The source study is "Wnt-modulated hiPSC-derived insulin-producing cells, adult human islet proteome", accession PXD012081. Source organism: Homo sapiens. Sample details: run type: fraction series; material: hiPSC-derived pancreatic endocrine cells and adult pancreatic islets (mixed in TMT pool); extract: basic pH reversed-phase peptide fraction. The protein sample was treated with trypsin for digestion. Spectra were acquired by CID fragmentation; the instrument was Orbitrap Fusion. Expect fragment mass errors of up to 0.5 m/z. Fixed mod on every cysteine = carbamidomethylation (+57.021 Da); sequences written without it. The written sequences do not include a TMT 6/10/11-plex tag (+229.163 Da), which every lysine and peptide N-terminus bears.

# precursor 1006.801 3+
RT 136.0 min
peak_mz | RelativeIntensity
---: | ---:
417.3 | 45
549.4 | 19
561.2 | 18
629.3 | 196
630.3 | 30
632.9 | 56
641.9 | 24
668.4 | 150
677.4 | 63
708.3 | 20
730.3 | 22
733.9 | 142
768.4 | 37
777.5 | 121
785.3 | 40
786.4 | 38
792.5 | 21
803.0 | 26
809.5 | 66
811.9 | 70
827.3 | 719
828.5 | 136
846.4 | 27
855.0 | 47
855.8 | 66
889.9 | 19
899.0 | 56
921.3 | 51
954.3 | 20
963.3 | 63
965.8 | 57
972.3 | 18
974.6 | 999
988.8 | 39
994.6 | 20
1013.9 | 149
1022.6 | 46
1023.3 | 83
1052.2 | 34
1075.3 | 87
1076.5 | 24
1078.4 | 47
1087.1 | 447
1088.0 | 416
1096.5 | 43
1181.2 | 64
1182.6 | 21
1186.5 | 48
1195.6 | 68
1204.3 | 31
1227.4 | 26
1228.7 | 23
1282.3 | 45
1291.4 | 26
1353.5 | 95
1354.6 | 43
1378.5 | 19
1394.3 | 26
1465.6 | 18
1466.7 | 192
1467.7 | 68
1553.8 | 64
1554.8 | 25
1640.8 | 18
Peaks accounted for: y4 (417.3) | b3 (549.4) | y6 (629.3) | y6 isotope (630.3) | b10-18^2 (668.4) | y7 (730.3) | b5 (792.5) | b13-18^2 (811.9) | y8 (827.3) | y8 isotope (828.5) | b15-18^2 (899.0) | b6 (921.3) | b16-18^2 (963.3) | y9 (974.6) | b17-18^2 (1013.9) | b17^2 (1023.3) | y10 (1075.3) | y10 isotope (1076.5) | b18^2 (1096.5) | b20^2 (1195.6) | b9 (1282.3) | y12 (1291.4) | b10 (1353.5) | b10 isotope (1354.6) | y13 (1378.5) | b24^2 (1394.3) | y14 (1465.6) | b11 (1466.7) | b11 isotope (1467.7) | b12 (1553.8) | b12 isotope (1554.8) | b13 (1640.8)
Putative IDs:
1. GYVDQEMETALSSSSETFPTPDGQGR, 99%
Modified residues: only the fixed ones; Calculated monoisotopic mass: 3017.3763 Da; Intensity explained: 63%; Backbone bonds with an ion: 16 of 25; From protein: Epiplakin (EPPK1, P58107); Species: Homo sapiens; Residues the ladder does not order: G1-V3, D4-Q5, M7-T9, S15-E16, P21-D22, G23-Q24, G25-R26